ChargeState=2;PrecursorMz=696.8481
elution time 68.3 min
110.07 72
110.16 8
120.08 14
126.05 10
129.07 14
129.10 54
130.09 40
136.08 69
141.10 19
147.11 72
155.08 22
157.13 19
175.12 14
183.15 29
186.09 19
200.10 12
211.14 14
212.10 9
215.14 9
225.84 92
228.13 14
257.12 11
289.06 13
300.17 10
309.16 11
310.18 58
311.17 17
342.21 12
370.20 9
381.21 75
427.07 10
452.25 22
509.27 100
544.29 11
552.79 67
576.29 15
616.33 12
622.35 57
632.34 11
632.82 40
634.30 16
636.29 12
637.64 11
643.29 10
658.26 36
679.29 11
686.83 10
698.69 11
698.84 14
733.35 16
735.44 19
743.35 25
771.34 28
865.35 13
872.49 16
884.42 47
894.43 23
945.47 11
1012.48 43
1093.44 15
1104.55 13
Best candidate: AGGALC[+47.9847]HILGAAYK
Reliability: fairly confident
Modified residues: trioxidation on C6 | Formula: C60H97N17O19S | Precursor mass error: -3.7 ppm | Intensity explained: 61% | Protein's organism: Homo sapiens | Observed mass: 1391.682 Da | Residues the ladder does not order: A1-G2
Peaks accounted for:
110.07 → H immonium
129.07 → b2
129.10 → y1-H2O
130.09 → y1-NH3
136.08 → Y immonium
147.11 → y1
186.09 → b3
200.10 → int GAA
257.12 → b4
289.06 → int C[+47.9847]H
310.18 → y2
342.21 → a5
370.20 → b5
381.21 → y3
452.25 → y4
509.27 → y5
622.35 → y6
632.82 → y12 2+
658.26 → b7
735.44 → y7
743.35 → a8
771.34 → b8
872.49 → y8
884.42 → b9
1012.48 → b11

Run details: The sample was sourced from Homo sapiens. Structural study of the recombinant 13-subunit human PBAF chromatin remodeling complex bound to an in vitro acetylated nucleosome in the ADP-BeF3 state. Cross-linking mass spectrometry of the PBAF-nucleosome complex supported cryo-EM model building; the three runs are repeat injections of one cross-linked sample. Sample details: strain: Expi293F; material: purified recombinant PBAF complex bound to acetylated nucleosome; treatment: DSS cross-linking with ADP-BeF3. Digestion of the proteins employed trypsin. How were the spectra acquired? On Q Exactive, using HCD.